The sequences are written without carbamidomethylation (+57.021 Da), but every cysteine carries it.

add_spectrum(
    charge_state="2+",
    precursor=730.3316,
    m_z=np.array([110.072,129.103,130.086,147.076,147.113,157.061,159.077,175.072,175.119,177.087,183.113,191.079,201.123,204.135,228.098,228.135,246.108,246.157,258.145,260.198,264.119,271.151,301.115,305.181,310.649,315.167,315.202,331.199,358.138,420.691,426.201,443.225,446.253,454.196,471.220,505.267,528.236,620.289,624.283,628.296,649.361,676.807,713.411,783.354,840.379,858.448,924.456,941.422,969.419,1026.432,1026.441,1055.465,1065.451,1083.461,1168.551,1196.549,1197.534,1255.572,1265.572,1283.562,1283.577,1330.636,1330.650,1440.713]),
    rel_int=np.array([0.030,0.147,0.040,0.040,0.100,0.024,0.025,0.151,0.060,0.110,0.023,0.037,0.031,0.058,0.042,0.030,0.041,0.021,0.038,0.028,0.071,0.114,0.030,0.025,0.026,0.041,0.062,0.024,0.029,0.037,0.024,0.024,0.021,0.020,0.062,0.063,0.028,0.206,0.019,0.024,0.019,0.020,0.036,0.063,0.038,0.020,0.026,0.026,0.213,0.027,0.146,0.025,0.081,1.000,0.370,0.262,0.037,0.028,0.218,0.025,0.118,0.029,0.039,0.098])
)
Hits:
- GGRPHDYGEGGLSSA (near certain, 99%)
Modifications: none
Monoisotopic mass: 1458.6488 Da
Mass error: -0.1 ppm
Share of listed intensity explained: 74%
Protein: Uncharacterized protein (SRIMR7_23715, A0ABY3Z9P4)
Measured neutral mass: 1458.649 Da
Peak annotations:
- imm. H, 110.072
- internal SS-CO, 147.076
- internal SS-H2O, 157.061
- y2-H2O, 159.077
- internal SS, 175.072
- y2, 177.087
- internal LS-H2O, 183.113
- internal LS, 201.123
- internal GGL, 228.135
- y3-H2O, 246.108
- internal GLS, 258.145
- y3, 264.119
- b3, 271.151
- internal GEGG, 301.115
- internal GGLS, 315.167
- b8²⁺, 420.691
- b5, 505.267
- b6, 620.289
- b14-H2O²⁺, 676.807
- b7, 783.354
- b8, 840.379
- a9, 941.422
- b9, 969.419
- b10, 1026.441
- a11, 1055.465
- b11-H2O, 1065.451
- b11, 1083.461
- a12, 1168.551
- b12, 1196.549
- b13-H2O, 1265.572
- b13, 1283.577

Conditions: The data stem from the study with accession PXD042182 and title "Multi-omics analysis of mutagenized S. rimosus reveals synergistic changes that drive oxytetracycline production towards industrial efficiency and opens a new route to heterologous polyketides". The specimen is from Streptomyces rimosus subsp. rimosus. Sample details: material: cells. Proteolysis was carried out with trypsin. Instrument = Q Exactive HF. Note that fragments of known charge are reported as if singly charged.